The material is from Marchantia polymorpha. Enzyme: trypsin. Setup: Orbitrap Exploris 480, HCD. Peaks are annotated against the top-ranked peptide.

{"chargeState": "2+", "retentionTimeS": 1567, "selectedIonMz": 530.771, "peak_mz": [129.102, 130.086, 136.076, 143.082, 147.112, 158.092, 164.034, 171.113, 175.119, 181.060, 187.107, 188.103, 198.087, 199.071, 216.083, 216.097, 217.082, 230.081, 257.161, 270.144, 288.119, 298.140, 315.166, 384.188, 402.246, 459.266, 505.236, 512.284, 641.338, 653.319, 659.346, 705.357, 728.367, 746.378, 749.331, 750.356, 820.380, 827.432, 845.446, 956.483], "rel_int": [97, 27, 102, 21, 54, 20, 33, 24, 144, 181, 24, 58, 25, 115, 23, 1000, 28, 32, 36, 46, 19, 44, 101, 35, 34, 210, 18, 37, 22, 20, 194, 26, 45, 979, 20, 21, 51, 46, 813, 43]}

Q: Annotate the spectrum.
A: 175.12 -> y1 +R, 402.25 -> y4 +GAV, 459.27 -> y5 +G, 659.35 -> y7 +EA, 746.38 -> y8 +S, 845.45 -> y9 +V, 216.10 -> b2 +SQ, 315.17 -> b3 +V, 158.09 -> y1-NH3, 257.16 -> y2-NH3, 641.34 -> y7-H2O, 728.37 -> y8-H2O, 827.43 -> y9-H2O, 956.48 -> y10-NH3, 198.09 -> b2-H2O, 199.07 -> b2-NH3, 298.14 -> b3-NH3, 384.19 -> b4-H2O, 188.10 -> a2, 171.11 -> AV internal, 187.11 -> VS internal, 217.08 -> SE internal, 288.12 -> SEA internal

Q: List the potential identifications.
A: SQVSEAGGAVR, probability 99%

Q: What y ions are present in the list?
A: y1, y4, y5, y7, y8 and y9.

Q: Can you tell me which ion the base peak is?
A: Peak at m/z 216.097, assigned b2: the first 2 residues (SQ), charge 1+.

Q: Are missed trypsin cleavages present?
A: No site was missed.

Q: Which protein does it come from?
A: HTH La-type RNA-binding domain-containing protein (AXG93_3932s1120, A0A176VHF9), residues 724 to 734.